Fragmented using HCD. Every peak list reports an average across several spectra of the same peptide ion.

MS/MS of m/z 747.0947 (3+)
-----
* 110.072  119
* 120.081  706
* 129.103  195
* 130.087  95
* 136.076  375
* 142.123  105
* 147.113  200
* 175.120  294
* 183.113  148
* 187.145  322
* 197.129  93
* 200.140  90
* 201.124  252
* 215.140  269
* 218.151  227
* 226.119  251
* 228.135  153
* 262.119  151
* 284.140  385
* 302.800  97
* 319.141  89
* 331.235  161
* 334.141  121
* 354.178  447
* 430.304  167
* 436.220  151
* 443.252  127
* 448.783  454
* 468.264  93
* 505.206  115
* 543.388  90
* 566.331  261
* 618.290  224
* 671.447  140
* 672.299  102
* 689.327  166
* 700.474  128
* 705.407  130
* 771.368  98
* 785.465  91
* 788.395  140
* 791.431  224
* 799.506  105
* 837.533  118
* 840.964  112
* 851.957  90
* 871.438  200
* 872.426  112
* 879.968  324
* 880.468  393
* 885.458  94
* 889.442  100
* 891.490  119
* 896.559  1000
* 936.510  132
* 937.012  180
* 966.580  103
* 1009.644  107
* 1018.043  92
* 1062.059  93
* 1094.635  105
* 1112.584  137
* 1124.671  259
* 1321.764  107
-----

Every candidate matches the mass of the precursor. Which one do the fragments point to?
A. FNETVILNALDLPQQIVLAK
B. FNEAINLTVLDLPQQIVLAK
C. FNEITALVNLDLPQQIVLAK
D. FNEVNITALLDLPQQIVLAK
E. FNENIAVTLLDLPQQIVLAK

E, which is FNENIAVTLLDLPQQIVLAK.

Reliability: confident, 99%
Peak assignments: 120.081 imm F | 129.103 y1-H2O | 130.087 y1-NH3 | 147.113 y1 | 187.145 internal-TL-CO | 197.129 internal-TL-H2O | 200.140 y2-H2O | 201.124 y2-NH3 | 215.140 internal-TL | 218.151 y2 | 226.119 internal-PQ | 228.135 internal-NI | 262.119 b2 | 331.235 y3 | 354.178 internal-PQQ | 430.304 y4 | 443.252 internal-TLLD | 448.783 y8²⁺ | 505.206 b4 | 543.388 y5 | 566.331 internal-PQQIV | 618.290 b5 | 671.447 y6 | 672.299 b6-NH3 | 689.327 b6 | 771.368 b7-NH3 | 788.395 b7 | 799.506 y7 | 871.438 b8-H2O | 889.442 b8 | 896.559 y8 | 1009.644 y9 | 1124.671 y10